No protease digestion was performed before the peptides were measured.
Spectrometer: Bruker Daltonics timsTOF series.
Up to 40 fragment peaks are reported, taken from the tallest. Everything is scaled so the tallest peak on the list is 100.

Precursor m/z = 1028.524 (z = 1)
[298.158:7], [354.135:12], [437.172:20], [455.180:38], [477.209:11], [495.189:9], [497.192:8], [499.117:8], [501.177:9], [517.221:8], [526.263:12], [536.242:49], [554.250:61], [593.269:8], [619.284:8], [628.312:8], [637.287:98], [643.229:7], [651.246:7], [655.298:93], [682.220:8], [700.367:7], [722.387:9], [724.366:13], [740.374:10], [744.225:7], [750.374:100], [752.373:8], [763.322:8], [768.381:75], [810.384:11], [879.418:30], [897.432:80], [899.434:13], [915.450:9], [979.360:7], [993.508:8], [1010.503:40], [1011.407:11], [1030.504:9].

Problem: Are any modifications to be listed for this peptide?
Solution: No, none.

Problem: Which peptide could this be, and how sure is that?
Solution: SHETVTIEL
Conf.: 0.99

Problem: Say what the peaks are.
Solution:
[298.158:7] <unknown>, [354.135:12] <b3>, [437.172:20] <b4-H2O>, [455.180:38] <b4>, [477.209:11] <unknown>, [495.189:9] <unknown>, [497.192:8] <unknown>, [499.117:8] <unknown>, [501.177:9] <unknown>, [517.221:8] <unknown>, [526.263:12] <a5>, [536.242:49] <b5-H2O>, [554.250:61] <b5>, [593.269:8] <unknown>, [619.284:8] <unknown>, [628.312:8] <unknown>, [637.287:98] <b6-H2O>, [643.229:7] <unknown>, [651.246:7] <unknown>, [655.298:93] <b6>, [682.220:8] <unknown>, [700.367:7] <unknown>, [722.387:9] <unknown>, [724.366:13] <unknown>, [740.374:10] <unknown>, [744.225:7] <unknown>, [750.374:100] <b7-H2O>, [752.373:8] <unknown>, [763.322:8] <unknown>, [768.381:75] <b7>, [810.384:11] <unknown>, [879.418:30] <b8-H2O>, [897.432:80] <b8>, [899.434:13] <unknown>, [915.450:9] <unknown>, [979.360:7] <unknown>, [993.508:8] <unknown>, [1010.503:40] <precursor-H2O>, [1011.407:11] <unknown>, [1030.504:9] <unknown>.

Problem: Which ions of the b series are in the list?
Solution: b3, b4, b5, b6, b7 and b8.

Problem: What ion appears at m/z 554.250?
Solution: For m/z 554.250, the assignment is b5: the first 5 residues (SHETV), charge 1+.

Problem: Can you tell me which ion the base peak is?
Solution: The ion at m/z 750.374 is b7-H2O, corresponding to the first 7 residues (SHETVTI), charge 1+ after loss of water.